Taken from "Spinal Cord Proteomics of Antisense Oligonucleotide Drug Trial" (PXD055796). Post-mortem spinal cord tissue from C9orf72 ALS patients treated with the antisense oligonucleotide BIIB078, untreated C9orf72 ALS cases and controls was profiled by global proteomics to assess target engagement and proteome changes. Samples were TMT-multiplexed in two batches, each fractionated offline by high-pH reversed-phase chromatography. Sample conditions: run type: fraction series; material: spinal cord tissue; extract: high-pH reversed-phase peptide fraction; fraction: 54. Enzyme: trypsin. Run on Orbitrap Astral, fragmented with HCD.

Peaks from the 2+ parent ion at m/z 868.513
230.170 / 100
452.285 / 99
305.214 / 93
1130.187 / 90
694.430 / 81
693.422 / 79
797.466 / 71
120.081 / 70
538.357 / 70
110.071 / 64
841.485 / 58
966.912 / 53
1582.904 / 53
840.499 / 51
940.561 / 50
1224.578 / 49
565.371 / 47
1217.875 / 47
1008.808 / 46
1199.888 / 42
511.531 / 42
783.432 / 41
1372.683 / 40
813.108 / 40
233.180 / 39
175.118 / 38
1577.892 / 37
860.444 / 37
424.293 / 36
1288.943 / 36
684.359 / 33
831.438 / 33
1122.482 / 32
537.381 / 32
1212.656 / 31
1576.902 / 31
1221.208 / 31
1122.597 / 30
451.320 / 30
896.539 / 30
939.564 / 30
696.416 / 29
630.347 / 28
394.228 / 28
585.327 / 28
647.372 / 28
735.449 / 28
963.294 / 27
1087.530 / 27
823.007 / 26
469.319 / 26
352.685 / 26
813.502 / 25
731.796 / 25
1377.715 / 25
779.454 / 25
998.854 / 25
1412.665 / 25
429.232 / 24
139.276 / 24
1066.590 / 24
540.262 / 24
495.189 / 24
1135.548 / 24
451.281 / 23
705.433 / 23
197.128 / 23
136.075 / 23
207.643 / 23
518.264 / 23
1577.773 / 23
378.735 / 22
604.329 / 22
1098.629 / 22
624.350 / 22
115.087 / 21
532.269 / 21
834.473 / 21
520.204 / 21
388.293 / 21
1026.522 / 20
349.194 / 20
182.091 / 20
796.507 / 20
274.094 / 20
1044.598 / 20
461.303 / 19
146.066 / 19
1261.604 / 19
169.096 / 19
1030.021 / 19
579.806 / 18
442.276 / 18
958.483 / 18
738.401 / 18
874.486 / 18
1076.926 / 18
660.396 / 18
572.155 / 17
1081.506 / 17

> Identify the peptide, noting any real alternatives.
1. (+304.21)-FLQFVTGTSK(+304.21) (0.99)

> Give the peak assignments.
120.081: immonium F
305.214: tag ion
424.293: a1
451.320: y1
452.285: b1
537.381: a2
538.357: y2
565.371: b2
693.422: b3
696.416: y4
779.454: y5-H2O
797.466: y5
840.499: b4
896.539: y6
939.564: b5

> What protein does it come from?
E3 ubiquitin-protein ligase HUWE1 (HUWE1, Q7Z6Z7), residues 4296 to 4305.